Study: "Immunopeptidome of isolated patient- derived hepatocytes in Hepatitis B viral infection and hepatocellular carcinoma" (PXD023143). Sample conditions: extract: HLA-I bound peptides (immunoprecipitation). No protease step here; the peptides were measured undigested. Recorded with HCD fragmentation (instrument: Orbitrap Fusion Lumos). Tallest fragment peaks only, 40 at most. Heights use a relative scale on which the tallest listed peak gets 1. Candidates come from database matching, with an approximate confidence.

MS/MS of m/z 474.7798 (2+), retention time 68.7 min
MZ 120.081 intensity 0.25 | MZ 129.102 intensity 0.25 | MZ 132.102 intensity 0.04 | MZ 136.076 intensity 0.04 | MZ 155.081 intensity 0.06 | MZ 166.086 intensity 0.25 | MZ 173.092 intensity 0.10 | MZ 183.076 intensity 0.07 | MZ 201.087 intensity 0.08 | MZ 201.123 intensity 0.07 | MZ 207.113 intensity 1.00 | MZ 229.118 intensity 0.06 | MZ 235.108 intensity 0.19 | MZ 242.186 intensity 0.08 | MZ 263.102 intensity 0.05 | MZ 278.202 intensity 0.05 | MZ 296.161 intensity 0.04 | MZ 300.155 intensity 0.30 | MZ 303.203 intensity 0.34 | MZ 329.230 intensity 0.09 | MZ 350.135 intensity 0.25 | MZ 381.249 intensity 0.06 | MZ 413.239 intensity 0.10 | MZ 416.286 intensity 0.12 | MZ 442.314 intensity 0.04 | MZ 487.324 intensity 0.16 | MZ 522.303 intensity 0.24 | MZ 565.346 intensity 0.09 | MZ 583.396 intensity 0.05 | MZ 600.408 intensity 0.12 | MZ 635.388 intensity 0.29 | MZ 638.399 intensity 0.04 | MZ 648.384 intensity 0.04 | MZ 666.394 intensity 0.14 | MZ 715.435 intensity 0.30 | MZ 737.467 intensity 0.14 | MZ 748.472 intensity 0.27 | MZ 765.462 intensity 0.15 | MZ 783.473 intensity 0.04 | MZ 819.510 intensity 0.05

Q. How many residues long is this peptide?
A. Length: 8 residues.

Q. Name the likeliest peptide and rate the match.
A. EALIRTVF (0.99)

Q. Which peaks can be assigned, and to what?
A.
y5 635.388
y6 748.472
imm F 120.081
y1 166.086
y4 522.303
b7-18 765.462
b6-18 666.394
a2 173.092
b5-18 565.346
b2 201.087
b2-18 183.076
y7 819.510
b7 783.473
b3-18 296.161
Apparently also in the isolation window: SFDLAIKGV [z=2] - b2 235.108, y3 303.203, b3 350.135, y4 416.286, y5 487.324, y6 600.408, y7 715.435